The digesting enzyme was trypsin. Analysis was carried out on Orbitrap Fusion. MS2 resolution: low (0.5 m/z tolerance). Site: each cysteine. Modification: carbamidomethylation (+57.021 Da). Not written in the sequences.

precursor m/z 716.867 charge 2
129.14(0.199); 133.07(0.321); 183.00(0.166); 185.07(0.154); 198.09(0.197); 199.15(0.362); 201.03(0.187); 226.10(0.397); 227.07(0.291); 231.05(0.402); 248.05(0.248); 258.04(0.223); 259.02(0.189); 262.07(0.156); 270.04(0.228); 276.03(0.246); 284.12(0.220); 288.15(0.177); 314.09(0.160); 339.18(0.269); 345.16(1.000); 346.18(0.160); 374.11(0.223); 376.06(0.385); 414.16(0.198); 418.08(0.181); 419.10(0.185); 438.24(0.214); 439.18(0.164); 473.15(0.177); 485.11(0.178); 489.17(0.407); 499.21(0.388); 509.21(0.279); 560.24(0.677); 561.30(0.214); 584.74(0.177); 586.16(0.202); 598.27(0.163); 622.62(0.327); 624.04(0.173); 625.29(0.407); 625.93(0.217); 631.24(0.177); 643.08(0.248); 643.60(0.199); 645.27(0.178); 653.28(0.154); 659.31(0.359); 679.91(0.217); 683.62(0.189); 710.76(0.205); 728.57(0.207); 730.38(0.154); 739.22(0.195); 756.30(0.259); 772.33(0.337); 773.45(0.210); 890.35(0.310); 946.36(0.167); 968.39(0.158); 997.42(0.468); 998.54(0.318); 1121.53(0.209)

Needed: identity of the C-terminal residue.
K, that is, lysine.

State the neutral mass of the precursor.
Subtract 1.00728 from the m/z and multiply the result by 2: 1431.719 Da.

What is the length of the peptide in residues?
Peptide length = 12 residues.

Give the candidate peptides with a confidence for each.
QFCPQIVAINDK
Confidence: secure
Close rivals: none

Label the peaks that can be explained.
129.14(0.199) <n/a>; 133.07(0.321) <n/a>; 183.00(0.166) <n/a>; 185.07(0.154) <n/a>; 198.09(0.197) <n/a>; 199.15(0.362) <n/a>; 201.03(0.187) <n/a>; 226.10(0.397) <n/a>; 227.07(0.291) <n/a>; 231.05(0.402) <n/a>; 248.05(0.248) <a2>; 258.04(0.223) <b2-18>; 259.02(0.189) <n/a>; 262.07(0.156) <y2>; 270.04(0.228) <n/a>; 276.03(0.246) <b2>; 284.12(0.220) <n/a>; 288.15(0.177) <n/a>; 314.09(0.160) <n/a>; 339.18(0.269) <n/a>; 345.16(1.000) <n/a>; 346.18(0.160) <n/a>; 374.11(0.223) <n/a>; 376.06(0.385) <y3>; 414.16(0.198) <n/a>; 418.08(0.181) <b3-18>; 419.10(0.185) <b3-17>; 438.24(0.214) <n/a>; 439.18(0.164) <n/a>; 473.15(0.177) <n/a>; 485.11(0.178) <n/a>; 489.17(0.407) <y4>; 499.21(0.388) <y9(2+)>; 509.21(0.279) <n/a>; 560.24(0.677) <y5>; 561.30(0.214) <y5 M+1>; 584.74(0.177) <n/a>; 586.16(0.202) <n/a>; 598.27(0.163) <n/a>; 622.62(0.327) <n/a>; 624.04(0.173) <n/a>; 625.29(0.407) <n/a>; 625.93(0.217) <n/a>; 631.24(0.177) <n/a>; 643.08(0.248) <b5-18>; 643.60(0.199) <n/a>; 645.27(0.178) <n/a>; 653.28(0.154) <n/a>; 659.31(0.359) <y6>; 679.91(0.217) <n/a>; 683.62(0.189) <n/a>; 710.76(0.205) <n/a>; 728.57(0.207) <n/a>; 730.38(0.154) <n/a>; 739.22(0.195) <n/a>; 756.30(0.259) <b6-18>; 772.33(0.337) <y7>; 773.45(0.210) <y7 M+1>; 890.35(0.310) <n/a>; 946.36(0.167) <n/a>; 968.39(0.158) <n/a>; 997.42(0.468) <y9>; 998.54(0.318) <y9 M+1>; 1121.53(0.209) <n/a>

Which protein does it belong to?
1-deoxy-D-xylulose 5-phosphate reductoisomerase (dxr, Q119E5), residues 66 to 77.

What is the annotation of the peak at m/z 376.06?
The peak at m/z 376.06 is y3: the last 3 residues (NDK), charge 1+.

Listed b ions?
b2.